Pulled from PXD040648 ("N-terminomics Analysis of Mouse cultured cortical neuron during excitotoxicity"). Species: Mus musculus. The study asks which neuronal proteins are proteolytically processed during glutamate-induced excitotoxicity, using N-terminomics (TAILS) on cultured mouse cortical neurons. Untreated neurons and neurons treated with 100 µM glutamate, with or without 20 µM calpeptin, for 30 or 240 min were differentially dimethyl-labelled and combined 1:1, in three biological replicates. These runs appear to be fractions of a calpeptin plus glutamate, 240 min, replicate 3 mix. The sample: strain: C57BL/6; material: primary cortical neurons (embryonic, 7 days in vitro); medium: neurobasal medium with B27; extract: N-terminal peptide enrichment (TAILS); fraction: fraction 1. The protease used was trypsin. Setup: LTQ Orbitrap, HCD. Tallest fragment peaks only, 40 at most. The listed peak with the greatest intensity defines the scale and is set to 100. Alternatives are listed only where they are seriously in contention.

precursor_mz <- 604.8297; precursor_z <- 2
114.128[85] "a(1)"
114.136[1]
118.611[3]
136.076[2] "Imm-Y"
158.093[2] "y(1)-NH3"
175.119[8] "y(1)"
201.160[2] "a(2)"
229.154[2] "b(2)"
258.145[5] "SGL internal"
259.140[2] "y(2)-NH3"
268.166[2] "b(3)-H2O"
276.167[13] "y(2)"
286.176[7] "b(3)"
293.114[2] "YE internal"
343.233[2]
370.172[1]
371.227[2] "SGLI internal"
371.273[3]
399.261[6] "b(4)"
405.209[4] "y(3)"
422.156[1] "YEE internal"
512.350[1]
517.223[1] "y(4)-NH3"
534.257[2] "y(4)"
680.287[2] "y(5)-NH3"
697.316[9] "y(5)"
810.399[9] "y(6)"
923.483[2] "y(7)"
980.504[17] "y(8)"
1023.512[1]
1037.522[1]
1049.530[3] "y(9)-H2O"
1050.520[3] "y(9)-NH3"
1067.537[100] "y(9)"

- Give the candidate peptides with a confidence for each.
  (me2)-ISGLIYEETR (90%)

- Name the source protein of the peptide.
  Histone H4 (H4c1, P62806), residues 47 to 56 (not unique: other genes encoding it, 1).

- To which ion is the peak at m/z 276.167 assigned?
  The identity of the m/z 276.167 peak is y(2): the last 2 residues (TR), charge 1+.

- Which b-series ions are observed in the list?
  b2, b3 and b4.

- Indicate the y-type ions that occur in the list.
  y1, y2, y3, y4, y5, y6, y7, y8 and y9.